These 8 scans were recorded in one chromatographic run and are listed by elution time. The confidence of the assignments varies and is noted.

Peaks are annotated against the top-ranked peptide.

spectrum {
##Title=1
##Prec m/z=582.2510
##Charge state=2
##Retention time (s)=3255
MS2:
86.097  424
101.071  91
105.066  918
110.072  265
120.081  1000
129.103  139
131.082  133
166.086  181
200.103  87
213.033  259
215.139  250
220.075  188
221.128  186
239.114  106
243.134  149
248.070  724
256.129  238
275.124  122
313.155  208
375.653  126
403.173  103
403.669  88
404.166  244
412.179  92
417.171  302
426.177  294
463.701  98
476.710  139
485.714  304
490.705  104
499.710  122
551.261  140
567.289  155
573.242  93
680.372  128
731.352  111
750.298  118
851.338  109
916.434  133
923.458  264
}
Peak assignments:
Imm-H: 110.072
Imm-F: 120.081
y1: 166.086
a2: 220.075
int HT: 239.114
b2: 248.070
int HH: 275.124
y2: 313.155
b6++: 375.653
int EHH: 404.166
b7-H2O++: 417.171
b7++: 426.177
b8-H2O++: 490.705
b8++: 499.710
y4: 551.261
precursor-H2O++: 573.242
b6: 750.298
b7: 851.338
y7: 916.434
Ranked matches:
#1 SC(cam)VEHHTFF [98%]

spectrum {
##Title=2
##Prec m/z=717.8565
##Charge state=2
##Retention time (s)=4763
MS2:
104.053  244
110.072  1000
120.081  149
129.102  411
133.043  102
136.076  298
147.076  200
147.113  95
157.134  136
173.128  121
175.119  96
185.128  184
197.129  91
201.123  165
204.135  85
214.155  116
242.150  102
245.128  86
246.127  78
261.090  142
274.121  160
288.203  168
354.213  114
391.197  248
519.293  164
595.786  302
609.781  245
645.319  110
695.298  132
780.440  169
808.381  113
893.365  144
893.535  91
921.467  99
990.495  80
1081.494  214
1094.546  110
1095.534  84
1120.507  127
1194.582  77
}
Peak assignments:
Imm-H: 110.072
Imm-C(cam): 133.043
a2: 201.123
y3: 354.213
b10++: 609.781
b6: 695.298
b7: 808.381
b8: 921.467
b9: 1081.494
Ranked matches:
#1 LDDDHVILC(cam)HVV [80%]
#2 another sequence or form [20%]

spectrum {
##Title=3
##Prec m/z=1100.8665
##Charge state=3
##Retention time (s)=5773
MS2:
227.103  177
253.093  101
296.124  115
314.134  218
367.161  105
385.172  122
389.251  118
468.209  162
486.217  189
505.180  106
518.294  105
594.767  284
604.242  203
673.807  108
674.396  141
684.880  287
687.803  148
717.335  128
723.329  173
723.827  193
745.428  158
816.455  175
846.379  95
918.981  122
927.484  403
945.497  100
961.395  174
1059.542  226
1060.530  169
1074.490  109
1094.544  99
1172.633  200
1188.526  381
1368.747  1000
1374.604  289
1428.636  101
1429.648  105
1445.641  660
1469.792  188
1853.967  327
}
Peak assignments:
int PE: 227.103
b2: 253.093
int PES-H2O: 296.124
int PES: 314.134
int APES: 385.172
y4: 389.251
int PESAT: 486.217
b4: 505.180
y5: 518.294
b10++: 594.767
b5: 604.242
y7: 674.396
y14++: 684.880
b11++: 687.803
b6: 717.335
b12++: 723.329
b12++ isotope: 723.827
y8: 745.428
y9: 816.455
b7: 846.379
y19-NH3++: 918.981
y19++: 927.484
y10: 945.497
b8: 961.395
y11: 1059.542
b9: 1074.490
precursor-NH3+++: 1094.544
y12: 1172.633
b10: 1188.526
y14: 1368.747
b11: 1374.604
b12-NH3: 1428.636
b12-NH3 isotope: 1429.648
b12: 1445.641
y15: 1469.792
y19: 1853.967
Ranked matches:
#1 DHDHVIEDLNWAPESATPVINEAAGVEGGKK selected as M+2 [99%]

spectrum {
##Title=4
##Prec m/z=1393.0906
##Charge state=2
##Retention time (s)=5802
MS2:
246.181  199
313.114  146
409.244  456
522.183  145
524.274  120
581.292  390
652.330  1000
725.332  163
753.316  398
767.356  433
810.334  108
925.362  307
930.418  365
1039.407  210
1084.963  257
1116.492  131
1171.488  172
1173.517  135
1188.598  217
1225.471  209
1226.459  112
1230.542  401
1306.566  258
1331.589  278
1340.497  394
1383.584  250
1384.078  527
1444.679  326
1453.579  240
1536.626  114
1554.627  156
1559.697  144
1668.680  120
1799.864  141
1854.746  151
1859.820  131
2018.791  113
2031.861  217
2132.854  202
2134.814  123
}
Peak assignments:
y2: 246.181
b4-H2O: 313.114
y3: 409.244
y4: 524.274
y5: 581.292
y6: 652.330
b8: 753.316
y7: 767.356
b9: 810.334
b10: 925.362
y8: 930.418
b11: 1039.407
y20++: 1084.963
y9: 1116.492
y10: 1173.517
b13: 1225.471
y11: 1230.542
y25++: 1306.566
y12: 1331.589
b14: 1340.497
precursor-H2O++: 1383.584
precursor-NH3++: 1384.078
y13: 1444.679
b15: 1453.579
b16-H2O: 1536.626
b16: 1554.627
y14: 1559.697
b18: 1668.680
b19: 1854.746
y17: 1859.820
y19: 2031.861
b21: 2132.854
Ranked matches:
#1 GDSALGDHGDNGEDLTGGWYDAGDYVK selected as M+1 [99%]

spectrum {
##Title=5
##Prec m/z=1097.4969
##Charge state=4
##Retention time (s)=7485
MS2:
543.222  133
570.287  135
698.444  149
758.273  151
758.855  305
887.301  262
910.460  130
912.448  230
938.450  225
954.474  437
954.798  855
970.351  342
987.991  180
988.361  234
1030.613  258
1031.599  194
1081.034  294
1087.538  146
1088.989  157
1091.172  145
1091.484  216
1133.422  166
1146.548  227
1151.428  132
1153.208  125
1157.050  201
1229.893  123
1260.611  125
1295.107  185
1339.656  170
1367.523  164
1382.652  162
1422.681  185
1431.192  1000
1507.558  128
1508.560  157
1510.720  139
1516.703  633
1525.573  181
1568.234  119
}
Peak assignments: no assignments
Ranked matches: no reliable match

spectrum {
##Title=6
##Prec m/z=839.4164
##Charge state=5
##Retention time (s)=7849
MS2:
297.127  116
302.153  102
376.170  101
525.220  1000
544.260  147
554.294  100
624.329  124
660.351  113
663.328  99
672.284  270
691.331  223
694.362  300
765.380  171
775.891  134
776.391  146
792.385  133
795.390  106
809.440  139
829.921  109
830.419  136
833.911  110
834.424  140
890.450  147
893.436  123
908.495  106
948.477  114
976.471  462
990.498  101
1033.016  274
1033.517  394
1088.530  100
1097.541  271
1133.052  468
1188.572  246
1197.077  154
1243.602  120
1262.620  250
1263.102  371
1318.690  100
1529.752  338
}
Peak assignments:
b11++: 624.329
b13-H2O++: 694.362
y13++: 765.380
b14-H2O++: 775.891
b14-NH3++: 776.391
b7-H2O: 795.390
y7: 809.440
y14++: 833.911
b15++: 834.424
y15++: 890.450
y8: 908.495
y17++: 976.471
b18-H2O++: 990.498
y18++: 1033.016
y18++ isotope: 1033.517
y19-H2O++: 1088.530
y19++: 1097.541
y20++: 1133.052
y21-NH3++: 1188.572
y21++: 1197.077
y22++: 1262.620
b12: 1318.690
y13: 1529.752
Ranked matches:
#1 IQC(cam)SNPIHALLASYVMQAELGDLHPEEHEVAYLSDLK selected as M+2 [85%]
#2 another sequence or form [15%]

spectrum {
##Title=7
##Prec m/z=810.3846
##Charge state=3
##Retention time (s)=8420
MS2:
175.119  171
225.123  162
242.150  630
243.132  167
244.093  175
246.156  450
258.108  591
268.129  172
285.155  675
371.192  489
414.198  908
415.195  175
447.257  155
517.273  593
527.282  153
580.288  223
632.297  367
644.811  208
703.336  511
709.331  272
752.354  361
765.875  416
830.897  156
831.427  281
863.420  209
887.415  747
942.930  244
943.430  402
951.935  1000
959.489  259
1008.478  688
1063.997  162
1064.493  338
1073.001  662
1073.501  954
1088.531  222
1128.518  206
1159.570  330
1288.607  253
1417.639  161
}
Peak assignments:
y1: 175.119
int EL-H2O: 225.123
int EL: 243.132
int EN: 244.093
y2: 246.156
int QE: 258.108
b2-NH3: 268.129
b2: 285.155
int QEL: 371.192
b3: 414.198
y5: 517.273
b4: 527.282
y11++: 580.288
y6: 632.297
y12++: 644.811
y7: 703.336
y13++: 709.331
b6-H2O: 752.354
y14++: 765.875
y8: 831.427
y16++: 887.415
y17-H2O++: 942.930
y17-NH3++: 943.430
y17++: 951.935
y9: 959.489
y18++: 1008.478
y19-H2O++: 1063.997
y19-NH3++: 1064.493
y19++: 1073.001
y19++ isotope: 1073.501
y10: 1088.531
y20-NH3++: 1128.518
y11: 1159.570
y12: 1288.607
Ranked matches:
#1 (carb)-LQELENELEEAEQKADAAEAR [60%]
#2 another sequence or form [40%]

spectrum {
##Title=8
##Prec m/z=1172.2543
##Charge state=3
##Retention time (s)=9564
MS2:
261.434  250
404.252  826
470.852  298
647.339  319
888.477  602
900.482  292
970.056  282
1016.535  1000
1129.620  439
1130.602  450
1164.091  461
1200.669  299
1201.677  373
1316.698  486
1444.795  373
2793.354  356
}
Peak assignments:
y4: 404.252
y6: 647.339
y8: 888.477
y9: 1016.535
y10: 1129.620
y11: 1200.669
y11 isotope: 1201.677
Ranked matches:
#1 DVAPEGETLAETNANLDEITDLALQLQNETGVK selected as M+3 [55%]
#2 another sequence or form [45%]

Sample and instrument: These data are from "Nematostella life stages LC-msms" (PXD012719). The sample was prepared from Nematostella vectensis. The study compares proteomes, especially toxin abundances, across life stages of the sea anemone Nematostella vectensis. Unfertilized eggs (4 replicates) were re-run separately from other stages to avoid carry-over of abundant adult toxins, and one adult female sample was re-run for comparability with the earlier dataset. Protease for the digest: trypsin. Instrument: Q Exactive; fragmentation: HCD.